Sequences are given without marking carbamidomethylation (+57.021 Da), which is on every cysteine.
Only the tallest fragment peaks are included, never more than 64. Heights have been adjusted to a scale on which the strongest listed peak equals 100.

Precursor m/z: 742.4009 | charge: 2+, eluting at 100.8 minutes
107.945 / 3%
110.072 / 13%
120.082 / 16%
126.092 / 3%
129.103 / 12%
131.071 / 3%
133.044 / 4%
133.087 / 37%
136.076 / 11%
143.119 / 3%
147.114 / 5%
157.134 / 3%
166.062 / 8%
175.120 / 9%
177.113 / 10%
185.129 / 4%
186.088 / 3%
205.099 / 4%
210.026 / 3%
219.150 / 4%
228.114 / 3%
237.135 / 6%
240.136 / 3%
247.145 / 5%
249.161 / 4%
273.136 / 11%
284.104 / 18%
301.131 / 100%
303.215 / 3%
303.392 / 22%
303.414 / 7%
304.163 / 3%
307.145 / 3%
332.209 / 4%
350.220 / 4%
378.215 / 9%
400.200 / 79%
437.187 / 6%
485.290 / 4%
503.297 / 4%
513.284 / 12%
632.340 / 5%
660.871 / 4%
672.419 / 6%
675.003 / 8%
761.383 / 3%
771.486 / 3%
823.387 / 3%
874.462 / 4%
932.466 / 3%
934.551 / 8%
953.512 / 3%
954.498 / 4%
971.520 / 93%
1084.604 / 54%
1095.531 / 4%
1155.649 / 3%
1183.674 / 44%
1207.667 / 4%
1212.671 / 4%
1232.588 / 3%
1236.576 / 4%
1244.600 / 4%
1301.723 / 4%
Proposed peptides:
  YHVLPLEETLNR [very high]
Formula: C67H106N18O20 | Calculated mass: 1482.7831 Da | Precursor mass error: +2.8 ppm | Observed mass: 1482.787 Da | Residues the ladder does not order: T9-N11
Peak labels: y1 = 175.120, y4 = 503.297, y5 = 632.340, y6 = 761.383, y7 = 874.462, y8 = 971.520, y9 = 1084.604, y10 = 1183.674, y11++ = 660.871, b2 = 301.131, b3 = 400.200, b4 = 513.284, y4-H2O = 485.290, y8-H2O = 953.512, y8-NH3 = 954.498, a2 = 273.136, HV internal = 237.135, HVL internal = 350.220, imm. H = 110.072, imm. Y = 136.076

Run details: The sample material stems from Drosophila melanogaster. The digestion used trypsin. Method used for fragmentation: HCD.